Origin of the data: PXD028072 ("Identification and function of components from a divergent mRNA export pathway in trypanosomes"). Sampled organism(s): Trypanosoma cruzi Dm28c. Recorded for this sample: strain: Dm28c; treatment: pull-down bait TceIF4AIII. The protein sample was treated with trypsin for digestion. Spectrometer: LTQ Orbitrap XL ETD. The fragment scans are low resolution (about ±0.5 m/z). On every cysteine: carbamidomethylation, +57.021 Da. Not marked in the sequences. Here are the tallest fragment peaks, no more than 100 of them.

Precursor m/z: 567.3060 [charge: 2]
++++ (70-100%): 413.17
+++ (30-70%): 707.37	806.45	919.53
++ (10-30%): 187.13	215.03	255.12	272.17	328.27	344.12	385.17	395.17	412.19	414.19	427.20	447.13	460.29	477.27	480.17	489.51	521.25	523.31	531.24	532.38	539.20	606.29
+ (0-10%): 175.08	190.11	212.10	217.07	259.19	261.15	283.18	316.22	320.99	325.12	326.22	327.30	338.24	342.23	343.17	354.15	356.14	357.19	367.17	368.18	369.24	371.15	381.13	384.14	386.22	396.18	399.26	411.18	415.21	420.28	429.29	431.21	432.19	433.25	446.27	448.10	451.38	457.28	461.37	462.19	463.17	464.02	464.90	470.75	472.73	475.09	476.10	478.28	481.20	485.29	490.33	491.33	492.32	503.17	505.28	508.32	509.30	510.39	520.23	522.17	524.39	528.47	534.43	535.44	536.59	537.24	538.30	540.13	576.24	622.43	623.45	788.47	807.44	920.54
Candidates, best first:
* TLIVTEGDSAK (99%)
Mods: none
Formula: C48H84N12O19
Calculated monoisotopic mass: 1132.5976 Da
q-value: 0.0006
Explained peaks:
  187.13 a2
  215.03 b2
  328.27 b3
  420.28 y4
  427.20 b4
  460.29 y5-NH3 or y9^2
  477.27 y5
  478.28 y5+i
  510.39 b5-H2O
  528.47 b5
  606.29 y6
  707.37 y7
  788.47 y8-H2O
  806.45 y8
  807.44 y8+i
  919.53 y9
  920.54 y9+i